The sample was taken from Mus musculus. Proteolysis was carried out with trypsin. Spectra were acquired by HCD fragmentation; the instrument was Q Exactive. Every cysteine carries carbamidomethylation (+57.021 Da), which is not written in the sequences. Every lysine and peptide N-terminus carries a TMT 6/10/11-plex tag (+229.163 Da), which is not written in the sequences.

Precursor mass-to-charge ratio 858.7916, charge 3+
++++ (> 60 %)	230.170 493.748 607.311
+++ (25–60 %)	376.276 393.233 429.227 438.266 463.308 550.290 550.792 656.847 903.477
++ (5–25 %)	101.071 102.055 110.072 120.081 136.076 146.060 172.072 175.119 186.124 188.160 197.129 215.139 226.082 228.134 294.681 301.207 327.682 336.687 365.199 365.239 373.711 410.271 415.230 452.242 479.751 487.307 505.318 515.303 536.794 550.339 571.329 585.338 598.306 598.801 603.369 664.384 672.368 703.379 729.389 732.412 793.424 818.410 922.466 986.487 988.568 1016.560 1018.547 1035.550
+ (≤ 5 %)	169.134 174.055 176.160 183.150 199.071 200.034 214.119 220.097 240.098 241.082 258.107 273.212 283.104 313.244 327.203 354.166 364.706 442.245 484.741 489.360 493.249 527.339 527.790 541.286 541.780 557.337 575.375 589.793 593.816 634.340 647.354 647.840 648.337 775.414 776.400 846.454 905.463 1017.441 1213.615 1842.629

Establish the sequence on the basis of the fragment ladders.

Precursor record: m/z 858.7916 | charge 3+ | neutral mass 2573.353 Da.

y ladder as read from the C-terminus, with water plus a proton (19.018) as the base:
y1 376.276: +357.258 = K(+229.16)
y2 463.308: +87.032 = S
y3 550.339: +87.031 = S
y4 664.384: +114.045 = N
y5 793.424: +129.040 = E
y6 922.466: +129.042 = E
y7 1035.550: +113.084 = L/I
Interval from the last y ion to the full peptide (MH+): 1538.81 = an unresolved gap

b series, read from the N-terminus, beginning at a proton (1.007):
b1 301.207: +300.200 = A with the terminal +229.16
b2 438.266: +137.059 = H
b3 585.338: +147.072 = F
b4 672.368: +87.030 = S
b5 729.389: +57.021 = G
b7 986.487: +257.098 = a gap consistent with A + W, or C(+57.02) + P, or E + Q
b9 1213.615: +227.128 = a gap consistent with A + R, or L/I + N, or Q + V

Joining the ladders at b 1213.615 and y 1035.550: 326.20 = an unresolved gap

Putting the steps together: AHFSG[gap 257.098][gap 227.128][gap 326.20]LEENSSK. This is not a full sequence. Read L as L or I.

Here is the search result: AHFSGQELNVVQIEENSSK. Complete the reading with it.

257.098 Da is QE, whose residues add up to 257.101.
227.128 Da is LN, whose residues add up to 227.127.
326.20 Da is VVQ, whose residues add up to 326.195.
The whole peptide comes to 2573.349 Da, against 2573.353 measured.

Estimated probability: 0.99
Annotation: {"y1 +K": 376.276, "y2 +S": 463.308, "y3 +S": 550.339, "y4 +N": 664.384, "y5 +E": 793.424, "y6 +E": 922.466, "y7 +I": 1035.550, "b1 +A": 301.207, "b2 +H": 438.266, "b3 +F": 585.338, "b4 +S": 672.368, "b4²⁺": 336.687, "b5 +G": 729.389, "b5²⁺": 365.199, "b6²⁺ +Q": 429.227, "b7 +E": 986.487, "b7²⁺": 493.748, "b8²⁺ +L": 550.290, "b9 +N": 1213.615, "b9²⁺": 607.311, "b10²⁺ +V": 656.847, "y4-NH3": 647.354, "y5-H2O": 775.414, "y5-NH3": 776.400, "b4-H2O²⁺": 327.682, "b7-H2O²⁺": 484.741, "b8-H2O²⁺": 541.286, "b8-NH3²⁺": 541.780, "b9-H2O²⁺": 598.306, "b9-NH3²⁺": 598.801, "b10-H2O²⁺": 647.840, "b10-NH3²⁺": 648.337, "a1": 273.212, "a2": 410.271, "a3": 557.337, "internal-NV-CO": 186.124, "internal-NV": 214.119, "internal-LN": 228.134, "internal-QE-H2O": 240.098, "internal-QE": 258.107, "internal-LNV": 327.203, "imm(Q)": 101.071, "imm(E)": 102.055, "imm(H)": 110.072, "imm(F)": 120.081, "whole tag": 230.170, "b8²⁺ M+1": 550.792}